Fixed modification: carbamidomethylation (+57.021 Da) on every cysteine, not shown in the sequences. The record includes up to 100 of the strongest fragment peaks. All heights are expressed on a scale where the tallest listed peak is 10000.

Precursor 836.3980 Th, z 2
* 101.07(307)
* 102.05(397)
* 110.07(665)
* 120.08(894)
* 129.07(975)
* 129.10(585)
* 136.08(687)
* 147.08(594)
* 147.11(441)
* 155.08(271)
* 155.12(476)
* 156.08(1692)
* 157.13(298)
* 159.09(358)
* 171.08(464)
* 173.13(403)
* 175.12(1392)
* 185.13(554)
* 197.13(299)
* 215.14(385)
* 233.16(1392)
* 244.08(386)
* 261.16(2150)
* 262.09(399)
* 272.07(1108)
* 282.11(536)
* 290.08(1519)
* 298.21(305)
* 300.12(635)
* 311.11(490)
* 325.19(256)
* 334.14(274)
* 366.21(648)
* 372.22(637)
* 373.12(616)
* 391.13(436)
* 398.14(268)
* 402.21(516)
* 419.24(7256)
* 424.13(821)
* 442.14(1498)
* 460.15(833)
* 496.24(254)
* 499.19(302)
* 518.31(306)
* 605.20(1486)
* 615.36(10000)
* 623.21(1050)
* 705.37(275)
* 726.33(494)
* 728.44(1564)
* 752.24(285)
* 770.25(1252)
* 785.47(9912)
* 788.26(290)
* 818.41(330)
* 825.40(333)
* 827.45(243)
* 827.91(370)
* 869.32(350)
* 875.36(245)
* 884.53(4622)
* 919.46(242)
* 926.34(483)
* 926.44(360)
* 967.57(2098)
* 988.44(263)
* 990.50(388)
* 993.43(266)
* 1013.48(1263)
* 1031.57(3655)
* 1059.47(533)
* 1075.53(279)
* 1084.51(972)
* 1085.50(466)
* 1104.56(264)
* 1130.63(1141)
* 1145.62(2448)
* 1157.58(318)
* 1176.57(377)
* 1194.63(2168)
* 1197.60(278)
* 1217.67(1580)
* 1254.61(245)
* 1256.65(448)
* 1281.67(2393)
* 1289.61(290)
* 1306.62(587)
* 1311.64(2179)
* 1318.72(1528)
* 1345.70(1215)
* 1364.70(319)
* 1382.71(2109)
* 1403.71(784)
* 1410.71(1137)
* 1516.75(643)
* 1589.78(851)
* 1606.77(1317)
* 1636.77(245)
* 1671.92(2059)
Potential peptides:
1) ECTSYM[Oxidation]VGLPVPFR [very strong, 99%]
Calculated mass: 1670.7797 Da | Matched intensity: 60% | Cleavages seen: 11 of 13 | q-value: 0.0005 | Observed mass: 1670.781 Da
Explained peaks: 102.05: a1, 120.08: imm. F, 136.08: imm. Y, 175.12: y1, 197.13: internal PV, 262.09: a2, 272.07: b2-18, 290.08: b2, 311.11: internal YM[Oxidation], 373.12: b3-18, 391.13: b3, 398.14: internal SYM[Oxidation], 402.21: y3-17, 419.24: y3, 460.15: b4-18, 499.19: internal TSYM[Oxidation], 518.31: y4, 615.36: y5, 623.21: b5-18, 728.44: y6, 770.25: b6-18, 785.47: y7, 788.26: b6, 869.32: b7-18, 884.53: y8, 926.34: b8-18, 967.57: y9-64, 993.43: b9-64, 1031.57: y9, 1130.63: y10-64, 1194.63: y10, 1217.67: y11-64, 1281.67: y11, 1318.72: y12-64, 1364.70: y12-18, 1382.71: y12

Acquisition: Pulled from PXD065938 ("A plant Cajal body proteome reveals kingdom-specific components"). Source species: Nicotiana benthamiana. Recorded for this sample: material: leaf nuclear fractions and isolated Cajal bodies; extract: fluorescence-activated sorted nuclei and particles, crosslink reversed; method: label-free, Orbitrap Exploris 480, top20 HCD; pooled peak list. Protein digestion was performed with trypsin. Fragments with a clear isotope pattern were recalculated as singly charged ions.